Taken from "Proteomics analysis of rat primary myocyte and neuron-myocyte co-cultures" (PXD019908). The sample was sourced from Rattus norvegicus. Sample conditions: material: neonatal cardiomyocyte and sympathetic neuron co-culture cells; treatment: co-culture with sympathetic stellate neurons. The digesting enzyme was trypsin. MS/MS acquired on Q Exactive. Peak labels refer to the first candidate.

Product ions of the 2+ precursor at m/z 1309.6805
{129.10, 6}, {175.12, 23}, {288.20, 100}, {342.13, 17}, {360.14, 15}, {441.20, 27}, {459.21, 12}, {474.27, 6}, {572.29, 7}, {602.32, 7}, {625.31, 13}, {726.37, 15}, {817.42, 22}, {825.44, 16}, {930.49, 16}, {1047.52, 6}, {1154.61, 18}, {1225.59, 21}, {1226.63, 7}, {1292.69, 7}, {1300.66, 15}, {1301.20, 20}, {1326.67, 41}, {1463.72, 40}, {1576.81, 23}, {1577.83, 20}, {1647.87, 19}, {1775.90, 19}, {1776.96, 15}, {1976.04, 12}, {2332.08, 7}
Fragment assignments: 175.12 y1 | 288.20 y2 | 474.27 y4 | 602.32 y5 | 817.42 y7 | 930.49 y8 | 1154.61 y10 | 1326.67 y12 | 1463.72 y13 | 1576.81 y14 | 1647.87 y15 | 1775.90 y16 | 1976.04 y18 | 360.14 b3 | 459.21 b4 | 572.29 b5 | 1292.69 b12 | 342.13 b3-H2O | 441.20 b4-H2O | 625.31 b6-H2O | 726.37 b7-H2O | 825.44 b8-H2O | 1300.66 parent-H2O 2+
Top candidate: EETVLATVQALHTASHLSQQADLR (99%)
Theoretical neutral mass: 2617.3460 Da
Mass error: +0.2 ppm
Matched intensity: 83%
Backbone bonds with an ion: 16 of 23
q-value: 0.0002
Neutral mass: 2617.346 Da
Order not fixed by the main ion series: E1-T3, T7-V8, T13-A14, S15-H16, S18-Q19, A21-D22